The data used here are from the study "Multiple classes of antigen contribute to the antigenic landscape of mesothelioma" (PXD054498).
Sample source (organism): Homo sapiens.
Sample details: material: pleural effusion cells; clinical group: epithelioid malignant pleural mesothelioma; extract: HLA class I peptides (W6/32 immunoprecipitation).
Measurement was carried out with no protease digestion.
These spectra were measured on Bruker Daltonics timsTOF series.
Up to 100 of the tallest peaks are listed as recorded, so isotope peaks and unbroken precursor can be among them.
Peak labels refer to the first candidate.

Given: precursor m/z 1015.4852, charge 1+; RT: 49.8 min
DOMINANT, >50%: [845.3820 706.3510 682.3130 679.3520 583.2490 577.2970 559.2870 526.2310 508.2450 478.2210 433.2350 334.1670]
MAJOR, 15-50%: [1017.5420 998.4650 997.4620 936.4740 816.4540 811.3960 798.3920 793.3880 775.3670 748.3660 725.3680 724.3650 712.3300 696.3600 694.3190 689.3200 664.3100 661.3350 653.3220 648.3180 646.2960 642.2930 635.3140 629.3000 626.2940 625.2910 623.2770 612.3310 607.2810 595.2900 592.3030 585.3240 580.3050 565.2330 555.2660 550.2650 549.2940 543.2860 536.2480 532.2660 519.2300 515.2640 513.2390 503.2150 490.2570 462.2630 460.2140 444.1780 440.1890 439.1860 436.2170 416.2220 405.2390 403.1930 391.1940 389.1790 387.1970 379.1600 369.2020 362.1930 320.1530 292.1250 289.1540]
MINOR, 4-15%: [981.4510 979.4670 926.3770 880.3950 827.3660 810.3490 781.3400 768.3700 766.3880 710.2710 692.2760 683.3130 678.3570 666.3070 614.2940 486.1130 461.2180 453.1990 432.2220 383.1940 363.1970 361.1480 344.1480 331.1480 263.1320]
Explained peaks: y2 +SW (292.1250), y3 +F (439.1860), y4 +S (526.2310), y5 +G (583.2490), y6 +V (682.3130), y7 +Y (845.3820), b3 +AVY (334.1670), b4 +V (433.2350), b5 +G (490.2570), b6 +S (577.2970), b7 +F (724.3650), b8 +S (811.3960), y5-H2O (565.2330), y6-H2O (664.3100), y7-H2O (827.3660), b6-H2O (559.2870), b7-H2O (706.3510), b8-H2O (793.3880), a5 (462.2630), a6 (549.2940), a7 (696.3600), precursor-H2O (997.4620), int(YVG) (320.1530), int(GSFS) (379.1600), int(VGSF) (391.1940), y6 iso1 (683.3130), b7 iso1 (725.3680), precursor-H2O iso1 (998.4650)
Candidates: {"AVYVGSFSW": "99%"}
Modified residues: none | Chemical formula: C50H66N10O13 | Calculated mass: 1014.4811 Da | Precursor error: -3.1 ppm | Explained intensity: 42% | Cleavages seen: 7 of 8 | Taxon: Homo sapiens | Residues whose order the peaks leave open: A1-V2